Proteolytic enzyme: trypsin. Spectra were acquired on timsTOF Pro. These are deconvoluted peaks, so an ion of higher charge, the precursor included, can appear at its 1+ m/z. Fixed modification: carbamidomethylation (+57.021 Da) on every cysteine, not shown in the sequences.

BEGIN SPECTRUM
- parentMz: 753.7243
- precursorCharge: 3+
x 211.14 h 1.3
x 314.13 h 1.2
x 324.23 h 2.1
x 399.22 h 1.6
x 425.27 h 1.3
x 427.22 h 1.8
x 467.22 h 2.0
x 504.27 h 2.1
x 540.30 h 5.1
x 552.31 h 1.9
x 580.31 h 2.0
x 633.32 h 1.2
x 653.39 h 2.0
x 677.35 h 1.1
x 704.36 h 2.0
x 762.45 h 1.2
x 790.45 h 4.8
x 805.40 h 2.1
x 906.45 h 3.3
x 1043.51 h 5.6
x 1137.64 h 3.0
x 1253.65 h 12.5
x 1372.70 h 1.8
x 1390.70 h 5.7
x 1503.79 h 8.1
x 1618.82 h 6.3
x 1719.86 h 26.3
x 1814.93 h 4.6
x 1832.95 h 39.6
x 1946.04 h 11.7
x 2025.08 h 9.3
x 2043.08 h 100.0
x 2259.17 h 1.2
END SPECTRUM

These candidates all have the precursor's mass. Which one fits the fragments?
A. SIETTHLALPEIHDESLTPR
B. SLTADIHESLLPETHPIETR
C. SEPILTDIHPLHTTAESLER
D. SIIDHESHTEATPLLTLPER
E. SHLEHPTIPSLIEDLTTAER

The answer is C.

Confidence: 0.99
Ion assignments:
314.13,b3
324.23,int. PIL
425.27,int. PILT
427.22,b4
467.22,int. TDIH
504.27,y4
540.30,b5
633.32,y5
653.39,int. PILTDI
704.36,y6
805.40,y7
906.45,y8
1043.51,y9
1253.65,y11
1372.70,y12-H2O
1390.70,y12
1503.79,y13
1618.82,y14
1719.86,y15
1814.93,y16-H2O
1832.95,y16
1946.04,y17
2025.08,y18-H2O
2043.08,y18
2259.17,prec